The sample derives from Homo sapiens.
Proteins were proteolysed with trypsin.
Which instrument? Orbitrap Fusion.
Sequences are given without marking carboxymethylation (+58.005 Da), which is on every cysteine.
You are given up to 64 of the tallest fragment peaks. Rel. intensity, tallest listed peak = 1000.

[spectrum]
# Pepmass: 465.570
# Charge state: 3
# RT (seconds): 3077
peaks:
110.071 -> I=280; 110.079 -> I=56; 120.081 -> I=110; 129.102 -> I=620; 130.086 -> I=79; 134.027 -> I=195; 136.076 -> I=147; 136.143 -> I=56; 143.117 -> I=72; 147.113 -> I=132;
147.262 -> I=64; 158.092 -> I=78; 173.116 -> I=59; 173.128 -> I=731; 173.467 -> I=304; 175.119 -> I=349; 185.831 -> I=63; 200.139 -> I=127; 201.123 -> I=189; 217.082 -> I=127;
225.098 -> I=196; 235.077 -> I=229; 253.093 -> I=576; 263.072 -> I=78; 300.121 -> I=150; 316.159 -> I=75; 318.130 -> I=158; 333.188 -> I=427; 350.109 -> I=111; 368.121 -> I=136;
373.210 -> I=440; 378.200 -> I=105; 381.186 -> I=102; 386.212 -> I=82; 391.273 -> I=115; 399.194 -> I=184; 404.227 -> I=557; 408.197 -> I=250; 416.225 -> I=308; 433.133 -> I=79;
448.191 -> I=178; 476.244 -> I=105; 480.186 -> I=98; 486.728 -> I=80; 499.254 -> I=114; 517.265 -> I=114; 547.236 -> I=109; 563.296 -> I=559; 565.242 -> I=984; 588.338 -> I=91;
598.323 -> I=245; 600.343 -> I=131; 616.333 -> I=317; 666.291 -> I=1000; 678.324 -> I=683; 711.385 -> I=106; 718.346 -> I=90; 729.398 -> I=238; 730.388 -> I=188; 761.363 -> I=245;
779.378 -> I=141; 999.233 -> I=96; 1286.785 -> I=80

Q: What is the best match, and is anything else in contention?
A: AKSETVLTCATGR [firm, 99%]

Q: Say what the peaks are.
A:
y6	666.291
y5	565.242
y4	404.227
y3	333.188
y1	175.119
b6	616.333
y7-H2O	761.363
b6-H2O	598.323
b4-NH3	399.194
int. SET	318.130
int. SET-H2O	300.121
y7	779.378
b2	200.139
b5	517.265
b5-H2O	499.254
y5-H2O	547.236
y7-H2O^2	381.186
a6	588.338
y4-H2O	386.212
y1-NH3	158.092
y3-NH3	316.159

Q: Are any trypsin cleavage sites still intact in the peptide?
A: Yes, 1; the enzyme did not cut after K2.